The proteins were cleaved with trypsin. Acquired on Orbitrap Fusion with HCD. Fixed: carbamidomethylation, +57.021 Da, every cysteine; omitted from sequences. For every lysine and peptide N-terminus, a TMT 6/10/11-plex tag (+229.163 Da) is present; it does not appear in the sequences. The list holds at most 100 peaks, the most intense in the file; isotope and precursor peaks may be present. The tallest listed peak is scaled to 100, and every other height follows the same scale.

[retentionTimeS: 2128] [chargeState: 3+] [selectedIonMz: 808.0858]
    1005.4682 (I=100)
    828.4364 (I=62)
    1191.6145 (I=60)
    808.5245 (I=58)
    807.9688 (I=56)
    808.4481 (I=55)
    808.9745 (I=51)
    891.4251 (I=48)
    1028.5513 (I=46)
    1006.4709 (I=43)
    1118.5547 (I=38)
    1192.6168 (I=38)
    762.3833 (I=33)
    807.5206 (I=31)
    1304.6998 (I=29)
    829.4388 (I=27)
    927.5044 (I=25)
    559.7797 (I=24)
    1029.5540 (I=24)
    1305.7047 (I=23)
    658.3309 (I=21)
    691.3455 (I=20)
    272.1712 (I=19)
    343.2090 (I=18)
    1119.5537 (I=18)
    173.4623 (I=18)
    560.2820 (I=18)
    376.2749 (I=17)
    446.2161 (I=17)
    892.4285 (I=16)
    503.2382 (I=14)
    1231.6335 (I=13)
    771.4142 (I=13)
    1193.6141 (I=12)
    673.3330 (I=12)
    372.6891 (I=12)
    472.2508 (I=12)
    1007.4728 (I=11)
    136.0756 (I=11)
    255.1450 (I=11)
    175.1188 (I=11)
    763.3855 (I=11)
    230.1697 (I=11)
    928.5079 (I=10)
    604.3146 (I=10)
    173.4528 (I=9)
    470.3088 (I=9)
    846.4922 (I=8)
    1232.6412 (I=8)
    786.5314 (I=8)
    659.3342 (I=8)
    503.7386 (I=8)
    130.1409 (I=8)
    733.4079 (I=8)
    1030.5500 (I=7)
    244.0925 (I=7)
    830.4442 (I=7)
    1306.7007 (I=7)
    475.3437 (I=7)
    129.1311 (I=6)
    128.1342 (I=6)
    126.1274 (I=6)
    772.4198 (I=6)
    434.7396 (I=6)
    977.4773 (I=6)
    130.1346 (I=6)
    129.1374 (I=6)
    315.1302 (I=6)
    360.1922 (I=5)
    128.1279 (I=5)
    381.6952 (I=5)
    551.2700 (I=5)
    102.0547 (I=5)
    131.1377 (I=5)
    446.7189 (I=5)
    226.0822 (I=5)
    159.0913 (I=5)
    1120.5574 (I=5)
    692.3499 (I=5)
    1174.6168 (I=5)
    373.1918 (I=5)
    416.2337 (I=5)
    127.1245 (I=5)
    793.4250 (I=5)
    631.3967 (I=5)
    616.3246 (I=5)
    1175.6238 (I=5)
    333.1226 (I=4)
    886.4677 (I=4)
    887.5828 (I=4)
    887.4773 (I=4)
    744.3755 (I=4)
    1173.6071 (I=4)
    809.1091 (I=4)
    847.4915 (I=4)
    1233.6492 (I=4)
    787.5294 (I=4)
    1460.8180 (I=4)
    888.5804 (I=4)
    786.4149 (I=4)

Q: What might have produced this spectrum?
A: ADTSSAENILYTVGLWEAPR - confident

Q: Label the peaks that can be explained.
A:
immonium E	102.0547
reporter	126.1274
reporter	127.1245
reporter	128.1279
reporter	128.1342
reporter	129.1311
reporter	129.1374
reporter	130.1346
reporter	130.1409
reporter	131.1377
immonium Y	136.0756
immonium W	159.0913
y1	175.1188
EN-18 internal	226.0822
intact tag	230.1697
EN internal	244.0925
y2-17	255.1450
y2	272.1712
AEN internal	315.1302
y3	343.2090
b2	416.2337
y4	472.2508
b4	604.3146
y5	658.3309
y5 iso1	659.3342
b5-18	673.3330
b5	691.3455
b5 iso1	692.3499
b6-18	744.3755
b6	762.3833
b6 iso1	763.3855
y6	771.4142
y6 iso1	772.4198
y7	828.4364
y7 iso1	829.4388
y7 iso2	830.4442
b7	891.4251
b7 iso1	892.4285
y8	927.5044
y8 iso1	928.5079
a8	977.4773
b8	1005.4682
b8 iso1	1006.4709
b8 iso2	1007.4728
y9	1028.5513
y9 iso1	1029.5540
y9 iso2	1030.5500
b9	1118.5547
b9 iso1	1119.5537
b9 iso2	1120.5574
y10-18	1173.6071
y10-18 iso1	1174.6168
y10-18 iso2	1175.6238
y10	1191.6145
y10 iso1	1192.6168
y10 iso2	1193.6141
b10	1231.6335
b10 iso1	1232.6412
b10 iso2	1233.6492
y11	1304.6998
y11 iso1	1305.7047
y11 iso2	1306.7007

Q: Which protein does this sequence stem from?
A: Protein Shroom2 (SHROOM2, Q13796), residues 227 to 246.